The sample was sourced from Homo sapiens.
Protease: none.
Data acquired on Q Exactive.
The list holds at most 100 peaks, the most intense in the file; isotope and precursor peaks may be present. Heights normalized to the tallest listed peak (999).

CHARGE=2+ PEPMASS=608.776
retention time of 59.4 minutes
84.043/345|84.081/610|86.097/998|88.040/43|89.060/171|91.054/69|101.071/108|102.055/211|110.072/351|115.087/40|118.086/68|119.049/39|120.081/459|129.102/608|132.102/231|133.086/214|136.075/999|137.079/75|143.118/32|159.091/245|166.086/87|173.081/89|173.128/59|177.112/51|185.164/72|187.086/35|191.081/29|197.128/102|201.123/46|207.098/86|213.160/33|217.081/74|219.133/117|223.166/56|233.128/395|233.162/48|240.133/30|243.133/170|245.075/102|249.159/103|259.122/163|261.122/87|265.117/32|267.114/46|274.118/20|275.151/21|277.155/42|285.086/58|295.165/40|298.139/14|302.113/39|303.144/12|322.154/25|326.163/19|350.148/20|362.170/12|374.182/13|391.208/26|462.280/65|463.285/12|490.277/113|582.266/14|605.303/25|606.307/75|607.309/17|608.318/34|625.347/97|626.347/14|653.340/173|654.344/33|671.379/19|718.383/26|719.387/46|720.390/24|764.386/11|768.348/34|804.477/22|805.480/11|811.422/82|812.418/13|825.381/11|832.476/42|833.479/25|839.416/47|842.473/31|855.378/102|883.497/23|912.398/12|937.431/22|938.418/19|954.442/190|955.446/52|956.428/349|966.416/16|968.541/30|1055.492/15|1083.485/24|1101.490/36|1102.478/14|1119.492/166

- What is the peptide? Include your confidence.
  PYTSWREMF
Probability: 0.99
Lower-ranked matches: none in contention

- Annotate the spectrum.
  - imm E-H2O, 84.043
- imm E, 102.055
- imm F, 120.081
- imm Y, 136.075
- imm Y 13C, 137.079
- imm W, 159.091
- y1, 166.086
- a2, 233.128
- b2, 261.122
- b3, 362.170
- y4, 582.266
- y5, 768.348
- y6, 855.378
- y7-H2O, 938.418
- y7, 956.428
- y8, 1119.492

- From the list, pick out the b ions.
  b2 and b3.

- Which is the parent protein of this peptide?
  F-box only protein 9 (FBXO9, Q9UK97), residues 250 to 258.